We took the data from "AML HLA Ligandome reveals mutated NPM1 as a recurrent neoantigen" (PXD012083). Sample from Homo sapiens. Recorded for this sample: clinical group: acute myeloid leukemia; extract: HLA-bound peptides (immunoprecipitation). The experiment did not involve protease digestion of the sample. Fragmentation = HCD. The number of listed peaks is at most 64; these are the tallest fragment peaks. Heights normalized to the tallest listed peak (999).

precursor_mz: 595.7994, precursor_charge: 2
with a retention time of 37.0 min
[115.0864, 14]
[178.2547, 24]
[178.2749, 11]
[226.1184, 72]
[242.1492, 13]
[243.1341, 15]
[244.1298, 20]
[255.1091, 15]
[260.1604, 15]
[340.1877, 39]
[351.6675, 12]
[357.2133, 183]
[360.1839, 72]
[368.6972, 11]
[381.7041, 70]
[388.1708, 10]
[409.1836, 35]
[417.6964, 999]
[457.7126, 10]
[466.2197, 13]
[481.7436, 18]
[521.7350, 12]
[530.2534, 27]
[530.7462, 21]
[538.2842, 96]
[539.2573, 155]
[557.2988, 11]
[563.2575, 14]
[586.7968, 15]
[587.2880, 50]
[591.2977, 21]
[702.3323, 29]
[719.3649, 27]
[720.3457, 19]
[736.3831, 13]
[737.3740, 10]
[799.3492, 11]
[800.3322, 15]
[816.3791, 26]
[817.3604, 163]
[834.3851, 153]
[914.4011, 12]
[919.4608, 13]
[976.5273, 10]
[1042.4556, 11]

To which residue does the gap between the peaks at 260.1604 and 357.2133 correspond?
The match is proline (P): gap 97.0529, residue mass 97.0528.

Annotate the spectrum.
226.12: PQ internal, 242.15: y2-H2O, 243.13: y2-NH3, 255.11: b2-NH3, 260.16: y2, 340.19: y3-NH3, 351.67: b5-NH3^2, 357.21: y3, 360.18: b5^2, 409.18: b6-NH3^2, 417.70: b6^2, 457.71: b7-NH3^2, 466.22: b7^2, 521.74: b8-NH3^2, 530.25: b8^2, 538.28: y8^2, 563.26: YRQD internal, 586.80: precursor-H2O^2, 587.29: precursor-NH3^2, 591.30: b4, 702.33: b5-NH3, 719.36: b5, 816.38: b6-H2O, 817.36: b6-NH3, 834.39: b6, 914.40: b7-NH3, 919.46: y7, 1042.46: b8-NH3

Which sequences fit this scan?
DRYRQDPQL (0.99)

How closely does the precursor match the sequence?
The mass error is +0.2 ppm, as the calculated m/z is 595.7993.

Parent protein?
Nucleotide exchange factor SIL1 (SIL1, Q9H173), residues 410 to 418.